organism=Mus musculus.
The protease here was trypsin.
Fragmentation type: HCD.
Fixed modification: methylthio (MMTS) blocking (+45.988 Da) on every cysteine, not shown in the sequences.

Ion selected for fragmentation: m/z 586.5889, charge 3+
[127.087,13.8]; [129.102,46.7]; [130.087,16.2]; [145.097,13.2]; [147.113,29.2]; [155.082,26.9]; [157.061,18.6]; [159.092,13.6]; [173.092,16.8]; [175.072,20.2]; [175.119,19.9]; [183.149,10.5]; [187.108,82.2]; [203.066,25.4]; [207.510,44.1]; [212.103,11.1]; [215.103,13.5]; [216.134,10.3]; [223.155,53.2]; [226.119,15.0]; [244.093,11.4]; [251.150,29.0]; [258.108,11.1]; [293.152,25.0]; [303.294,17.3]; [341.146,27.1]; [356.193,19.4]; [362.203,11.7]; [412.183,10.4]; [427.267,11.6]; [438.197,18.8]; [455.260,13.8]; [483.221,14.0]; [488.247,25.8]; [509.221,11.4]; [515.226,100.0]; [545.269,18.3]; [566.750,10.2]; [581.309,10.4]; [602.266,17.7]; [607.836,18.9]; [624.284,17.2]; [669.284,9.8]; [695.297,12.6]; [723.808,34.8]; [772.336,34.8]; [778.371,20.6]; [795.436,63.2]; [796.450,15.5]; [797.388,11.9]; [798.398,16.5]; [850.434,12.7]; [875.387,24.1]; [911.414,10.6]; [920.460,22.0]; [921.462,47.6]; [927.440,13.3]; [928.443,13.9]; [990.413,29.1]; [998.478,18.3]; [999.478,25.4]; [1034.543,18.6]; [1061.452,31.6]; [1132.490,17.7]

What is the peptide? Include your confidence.
DVPGGEAAADGGHCLSQK
Conf.: 0.99

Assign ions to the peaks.
147.113 is y1; 362.203 is y3; 624.284 is y5; 875.387 is y8; 438.197 is y8²⁺; 990.413 is y9; 1061.452 is y10; 1132.490 is y11; 566.750 is y11²⁺; 602.266 is y12²⁺; 695.297 is y14²⁺; 723.808 is y15²⁺; 772.336 is y16²⁺; 515.226 is y16³⁺; 215.103 is b2; 129.102 is y1-H2O; 130.087 is y1-NH3; 173.092 is y3-NH3²⁺; 187.108 is a2; 212.103 is internal PGG; 244.093 is internal GGE; 258.108 is internal GEA; 341.146 is internal PGGE; 412.183 is internal PGGEA; 483.221 is internal PGGEAA